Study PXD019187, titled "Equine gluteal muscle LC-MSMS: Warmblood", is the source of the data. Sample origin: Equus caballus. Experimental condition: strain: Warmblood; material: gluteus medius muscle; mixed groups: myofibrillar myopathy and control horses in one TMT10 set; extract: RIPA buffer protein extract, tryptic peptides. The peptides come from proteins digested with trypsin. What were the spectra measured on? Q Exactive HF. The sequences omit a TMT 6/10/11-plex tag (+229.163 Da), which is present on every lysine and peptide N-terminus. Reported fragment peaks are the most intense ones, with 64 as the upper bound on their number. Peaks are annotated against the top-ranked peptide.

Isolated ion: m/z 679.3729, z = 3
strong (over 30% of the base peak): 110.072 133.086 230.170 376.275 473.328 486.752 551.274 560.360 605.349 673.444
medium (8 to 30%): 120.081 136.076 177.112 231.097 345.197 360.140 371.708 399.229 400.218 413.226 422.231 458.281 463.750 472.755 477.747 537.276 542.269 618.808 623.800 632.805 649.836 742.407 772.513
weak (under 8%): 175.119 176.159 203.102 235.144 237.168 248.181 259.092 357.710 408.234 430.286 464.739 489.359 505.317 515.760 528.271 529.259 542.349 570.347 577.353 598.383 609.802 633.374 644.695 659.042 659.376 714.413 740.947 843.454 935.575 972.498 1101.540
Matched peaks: 376.275: y1 +K, 473.328: y2 +P, 237.168: y2++, 560.360: y3 +S, 673.444: y4 +L, 772.513: y5 +V, 935.575: y6 +Y, 345.197: b1 +D, 458.281: b2 +I, 605.349: b3 +F, 742.407: b4 +H, 371.708: b4++, 843.454: b5 +T, 422.231: b5++, 972.498: b6 +E, 486.752: b6++, 1101.540: b7 +E, 551.274: b7++, 632.805: b8++ +Y, 542.349: y3-H2O, 413.226: b5-H2O++, 477.747: b6-H2O++, 542.269: b7-H2O++, 623.800: b8-H2O++, 430.286: a2, 577.353: a3, 714.413: a4, 203.102: int(TE-CO), 231.097: int(TE), 259.092: int(EE), 360.140: int(TEE), 110.072: Imm-H, 120.081: Imm-F, 136.076: Imm-Y, 230.170: cleaved tag
Rank 1: DIFHTEEYVLSPK
Certainty: 0.99
Modified residues: only the fixed ones
Matched intensity: 78%
Species: Equus caballus